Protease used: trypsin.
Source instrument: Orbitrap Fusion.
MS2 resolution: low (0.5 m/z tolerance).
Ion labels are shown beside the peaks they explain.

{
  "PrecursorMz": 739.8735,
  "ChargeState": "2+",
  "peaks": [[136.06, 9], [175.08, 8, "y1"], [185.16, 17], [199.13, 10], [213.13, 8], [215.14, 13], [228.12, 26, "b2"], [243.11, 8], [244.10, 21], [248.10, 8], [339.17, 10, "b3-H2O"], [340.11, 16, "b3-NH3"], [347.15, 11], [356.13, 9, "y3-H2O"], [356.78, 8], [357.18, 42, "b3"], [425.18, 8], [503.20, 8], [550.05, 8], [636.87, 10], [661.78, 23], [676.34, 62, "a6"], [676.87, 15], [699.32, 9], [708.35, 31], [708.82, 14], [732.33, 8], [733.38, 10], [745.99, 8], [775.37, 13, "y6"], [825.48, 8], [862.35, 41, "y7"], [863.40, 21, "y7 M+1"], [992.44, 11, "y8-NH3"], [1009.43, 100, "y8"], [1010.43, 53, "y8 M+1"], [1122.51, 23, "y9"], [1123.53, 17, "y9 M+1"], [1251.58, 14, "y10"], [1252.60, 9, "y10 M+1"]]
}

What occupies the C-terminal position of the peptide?
Residue: arginine (R).

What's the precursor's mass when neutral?
Neutral mass = 2 × (m/z − 1.00728) = 1477.732 Da.

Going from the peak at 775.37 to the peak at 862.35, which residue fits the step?
The difference is 86.98, which corresponds to serine (S), residue mass 87.03.

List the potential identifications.
INEIFSSQWQAR
Conf.: very high

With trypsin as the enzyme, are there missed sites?
Count: 0.

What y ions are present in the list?
y1, y6, y7, y8, y9 and y10.

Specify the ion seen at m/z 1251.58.
Assignment for m/z 1251.58: y10, i.e. the last 10 residues (EIFSSQWQAR), charge 1+.